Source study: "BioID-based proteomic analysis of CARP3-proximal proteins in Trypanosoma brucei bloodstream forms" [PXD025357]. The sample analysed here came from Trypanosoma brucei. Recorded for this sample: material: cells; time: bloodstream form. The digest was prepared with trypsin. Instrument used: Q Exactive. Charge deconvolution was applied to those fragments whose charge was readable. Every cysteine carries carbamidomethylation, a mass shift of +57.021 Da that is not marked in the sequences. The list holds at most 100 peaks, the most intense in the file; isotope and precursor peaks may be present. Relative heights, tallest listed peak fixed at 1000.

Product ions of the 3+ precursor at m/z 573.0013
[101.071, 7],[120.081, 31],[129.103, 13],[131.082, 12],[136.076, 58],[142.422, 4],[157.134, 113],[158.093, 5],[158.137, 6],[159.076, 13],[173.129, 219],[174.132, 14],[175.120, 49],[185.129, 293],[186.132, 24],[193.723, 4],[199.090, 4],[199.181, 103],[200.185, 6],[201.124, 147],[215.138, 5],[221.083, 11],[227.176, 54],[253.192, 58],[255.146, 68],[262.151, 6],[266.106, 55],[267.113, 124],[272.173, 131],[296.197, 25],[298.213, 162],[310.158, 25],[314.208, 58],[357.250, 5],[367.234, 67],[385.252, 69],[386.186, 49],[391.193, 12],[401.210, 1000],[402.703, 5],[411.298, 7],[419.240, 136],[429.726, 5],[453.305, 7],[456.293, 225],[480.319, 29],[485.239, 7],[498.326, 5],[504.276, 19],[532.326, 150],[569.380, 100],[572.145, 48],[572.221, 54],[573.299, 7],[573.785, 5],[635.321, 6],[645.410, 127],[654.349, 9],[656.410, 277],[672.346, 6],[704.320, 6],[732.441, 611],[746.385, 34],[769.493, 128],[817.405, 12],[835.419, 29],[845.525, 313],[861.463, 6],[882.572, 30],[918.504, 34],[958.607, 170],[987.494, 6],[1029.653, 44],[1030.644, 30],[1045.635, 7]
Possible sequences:
* TVLAASEYLLSIALPR	very strong, 99%
Elemental formula: C79H133N19O23 | Calculated monoisotopic mass: 1715.9822 Da | Matched intensity: 33% | Bonds covered: 11 of 15 | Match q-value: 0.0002 | Source protein: EF-hand domain-containing protein (Tb11.02.0170, Q386Q3) | Species: Trypanosoma brucei | Precursor neutral mass: 1715.982 Da
Fragment ions: 175.12 is y1+, 272.17 is y2+, 385.25 is y3+, 456.29 is y4+, 569.38 is y5+, 656.41 is y6+, 769.49 is y7+, 882.57 is y8+, 1045.64 is y9+, 201.12 is b2+, 314.21 is b3+, 835.42 is b8+, 158.09 is y1-NH3+, 255.15 is y2-NH3+, 296.20 is b3-H2O+, 367.23 is b4-H2O+, 654.35 is b7-H2O+, 817.41 is b8-H2O+, 173.13 is a2+, 298.21 is int IAL, 136.08 is Y immonium, 174.13 is a2+ M+1